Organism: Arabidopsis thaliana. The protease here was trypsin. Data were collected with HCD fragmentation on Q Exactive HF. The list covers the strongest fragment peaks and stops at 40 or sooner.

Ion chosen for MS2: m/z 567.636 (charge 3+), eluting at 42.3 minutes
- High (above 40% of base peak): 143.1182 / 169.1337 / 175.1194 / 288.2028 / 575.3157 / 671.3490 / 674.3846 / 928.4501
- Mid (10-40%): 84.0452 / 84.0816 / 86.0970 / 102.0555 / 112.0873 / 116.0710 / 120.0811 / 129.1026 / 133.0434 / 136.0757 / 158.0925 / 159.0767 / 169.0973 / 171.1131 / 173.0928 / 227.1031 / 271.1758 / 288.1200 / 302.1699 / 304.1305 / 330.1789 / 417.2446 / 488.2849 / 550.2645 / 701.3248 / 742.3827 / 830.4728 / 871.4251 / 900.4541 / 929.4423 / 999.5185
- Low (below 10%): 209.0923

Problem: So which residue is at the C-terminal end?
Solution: R = arginine.

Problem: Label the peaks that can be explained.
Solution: Imm-E-H2O at 84.0452 | Imm-L/I at 86.0970 | Imm-E at 102.0555 | Imm-R-NH3 at 112.0873 | a2 at 143.1182 | y1-NH3 at 158.0925 | SA internal at 159.0767 | b2 at 171.1131 | y1 at 175.1194 | y2-NH3 at 271.1758 | SAE internal at 288.1200 | y2 at 288.2028 | y3 at 417.2446 | y4 at 488.2849 | y5 at 575.3157 | b6 at 671.3490 | y6 at 674.3846 | b7 at 742.3827 | y8 at 830.4728 | b8 at 871.4251 | a9 at 900.4541 | b9 at 928.4501

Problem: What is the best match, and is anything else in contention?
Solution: {"AVTRQDAEGVVSAELR": "secure, 99%"}

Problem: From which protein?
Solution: Late embryogenesis abundant protein 31 (RAB28, Q9LJ97), residues 219 to 234; it is shared, with other genes numbering 2.

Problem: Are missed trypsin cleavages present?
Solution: After R4; 1 in total.